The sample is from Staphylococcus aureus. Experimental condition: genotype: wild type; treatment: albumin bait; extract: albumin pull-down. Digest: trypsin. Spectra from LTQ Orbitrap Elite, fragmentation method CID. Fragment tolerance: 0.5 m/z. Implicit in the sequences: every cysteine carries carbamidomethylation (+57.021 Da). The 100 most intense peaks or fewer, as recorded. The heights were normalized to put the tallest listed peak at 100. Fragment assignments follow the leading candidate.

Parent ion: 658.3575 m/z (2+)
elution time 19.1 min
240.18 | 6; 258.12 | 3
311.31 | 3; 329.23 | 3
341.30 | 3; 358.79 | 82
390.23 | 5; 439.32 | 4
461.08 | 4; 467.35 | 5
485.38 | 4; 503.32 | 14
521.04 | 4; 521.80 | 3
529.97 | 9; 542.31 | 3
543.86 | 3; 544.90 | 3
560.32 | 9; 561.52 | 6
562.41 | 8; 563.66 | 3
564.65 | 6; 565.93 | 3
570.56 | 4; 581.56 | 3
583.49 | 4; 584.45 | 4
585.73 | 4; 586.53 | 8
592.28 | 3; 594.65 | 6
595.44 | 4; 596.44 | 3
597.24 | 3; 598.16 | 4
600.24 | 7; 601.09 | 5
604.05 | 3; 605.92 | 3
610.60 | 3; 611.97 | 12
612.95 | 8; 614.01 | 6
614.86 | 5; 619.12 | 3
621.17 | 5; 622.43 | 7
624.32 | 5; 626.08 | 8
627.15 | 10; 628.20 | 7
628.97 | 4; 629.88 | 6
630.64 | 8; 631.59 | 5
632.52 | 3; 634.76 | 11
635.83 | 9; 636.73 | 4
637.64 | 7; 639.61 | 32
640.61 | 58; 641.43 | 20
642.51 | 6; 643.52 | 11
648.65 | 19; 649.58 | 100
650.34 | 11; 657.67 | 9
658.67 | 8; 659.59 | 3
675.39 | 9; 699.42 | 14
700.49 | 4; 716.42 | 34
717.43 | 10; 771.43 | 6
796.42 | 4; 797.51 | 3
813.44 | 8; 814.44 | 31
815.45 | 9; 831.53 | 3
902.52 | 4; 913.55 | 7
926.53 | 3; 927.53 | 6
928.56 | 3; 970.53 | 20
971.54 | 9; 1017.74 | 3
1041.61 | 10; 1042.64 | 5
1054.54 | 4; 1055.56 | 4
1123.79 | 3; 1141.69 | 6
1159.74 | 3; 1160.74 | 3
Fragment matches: 390.23: y3 +QSR | 503.32: y4 +L | 716.42: y6 +GR | 358.79: y6^2 | 831.53: y7 +D | 529.97: y10^2 +AGV | 258.12: b3 +GSL | 329.23: b4 +A | 600.24: b7 +GVD | 926.53: b10 +GRL | 1054.54: b11 +Q | 1141.69: b12 +S | 699.42: y6-17 | 814.44: y7-17 | 913.55: y8-17 | 970.53: y9-17 | 1041.61: y10-17 | 240.18: b3-18 | 311.31: b4-18 | 467.35: b6-18 | 796.42: b9-17 | 649.58: precursor-18^2 | 700.49: y6-17 13C | 717.43: y6 13C | 815.45: y7-17 13C | 971.54: y9-17 13C | 1042.64: y10-17 13C
ID: GSLAGVDGRLQSR
Assignment confidence: confident
Alternative assignments: nothing close
Calculated monoisotopic mass: 1314.7004 Da
Precursor error: +0.0 ppm
Share of listed intensity explained: 45%
Bonds covered: 8 of 12
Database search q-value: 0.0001